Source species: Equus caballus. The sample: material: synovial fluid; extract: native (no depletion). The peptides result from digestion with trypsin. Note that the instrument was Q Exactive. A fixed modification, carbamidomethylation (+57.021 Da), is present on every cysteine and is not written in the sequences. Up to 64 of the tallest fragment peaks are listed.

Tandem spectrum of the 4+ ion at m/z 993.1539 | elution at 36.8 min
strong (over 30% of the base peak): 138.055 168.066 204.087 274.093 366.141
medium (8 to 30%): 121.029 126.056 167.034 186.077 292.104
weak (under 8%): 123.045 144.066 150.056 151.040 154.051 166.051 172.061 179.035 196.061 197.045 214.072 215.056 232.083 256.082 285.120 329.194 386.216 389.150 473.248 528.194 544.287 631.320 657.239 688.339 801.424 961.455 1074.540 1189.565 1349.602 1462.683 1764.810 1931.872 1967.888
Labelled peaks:
138.055 → ox HexNAc fragment
204.087 → ox HexNAc
168.066 → ox HexNAc-2H2O
274.093 → ox NeuAc-H2O
366.141 → ox HexHexNAc
186.077 → ox HexNAc-H2O
292.104 → ox NeuAc
688.339 → y8
144.066 → ox HexNAc fragment
1967.888 → Y1
961.455 → y10
473.248 → y5
1764.810 → Y0
1349.602 → y13
801.424 → y9
386.216 → y4
1074.540 → y11
1189.565 → y12
528.194 → ox Hex2HexNAc
631.320 → y7
1462.683 → y14
329.194 → y3
285.120 → b3-18
544.287 → y6
657.239 → ox HexHexNAcNeuAc
389.150 → LCD internal
Candidate: N(HexNAc4Hex5NeuAc2)STLCDLCIGSASGPGR
Chance of being right: 0.90
Monoisotopic mass: 3968.5655 Da | Bond coverage: 12 of 16 | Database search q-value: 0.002 | Observed mass: 3968.586 Da | Stretches of unproven order: N1-T3, P15-R17